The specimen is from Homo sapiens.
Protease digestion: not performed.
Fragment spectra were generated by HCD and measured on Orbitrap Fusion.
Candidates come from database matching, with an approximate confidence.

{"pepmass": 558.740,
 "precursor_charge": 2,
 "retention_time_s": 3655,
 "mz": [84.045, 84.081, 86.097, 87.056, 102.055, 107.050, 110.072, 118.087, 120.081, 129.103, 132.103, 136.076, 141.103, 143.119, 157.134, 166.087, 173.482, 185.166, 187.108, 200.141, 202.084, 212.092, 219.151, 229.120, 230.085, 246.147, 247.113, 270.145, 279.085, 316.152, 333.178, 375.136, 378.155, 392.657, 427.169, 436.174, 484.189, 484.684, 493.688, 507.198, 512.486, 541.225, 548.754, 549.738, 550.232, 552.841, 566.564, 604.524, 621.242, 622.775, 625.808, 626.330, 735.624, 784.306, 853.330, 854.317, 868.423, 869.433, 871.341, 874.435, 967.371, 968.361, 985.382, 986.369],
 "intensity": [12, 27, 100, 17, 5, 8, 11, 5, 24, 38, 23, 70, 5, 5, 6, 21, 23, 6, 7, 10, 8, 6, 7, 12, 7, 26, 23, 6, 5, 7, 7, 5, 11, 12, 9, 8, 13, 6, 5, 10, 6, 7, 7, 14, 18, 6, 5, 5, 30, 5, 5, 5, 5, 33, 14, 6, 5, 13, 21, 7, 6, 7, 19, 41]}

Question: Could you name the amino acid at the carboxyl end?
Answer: Residue: leucine or isoleucine (L/I).

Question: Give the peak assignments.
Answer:
132.103,y1
246.147,y2
333.178,y3
247.113,b2
378.155,b3
507.198,b4
621.242,b5
784.306,b6
871.341,b7
985.382,b8
229.120,y2-NH3
316.152,y3-NH3
853.330,b7-H2O
854.317,b7-NH3
967.371,b8-H2O
968.361,b8-NH3
549.738,prec-H2O^2+
550.232,prec-NH3^2+
202.084,int(SN)
279.085,int(M[Oxidation]M)
375.136,int(MEN)
84.045,E-H2O immonium
86.097,L/I immonium
87.056,N immonium
102.055,E immonium
136.076,Y immonium

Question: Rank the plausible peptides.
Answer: {"VM[Oxidation]MENYSNL": "firm"}

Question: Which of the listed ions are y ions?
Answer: y1, y2 and y3.

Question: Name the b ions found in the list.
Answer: b2, b3, b4, b5, b6, b7 and b8.

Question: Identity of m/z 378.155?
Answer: m/z 378.155: b3, the first 3 residues (VMM), charge 1+.

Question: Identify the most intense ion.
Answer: The identity of the m/z 86.097 peak is L/I immonium: the immonium ion of leucine or isoleucine.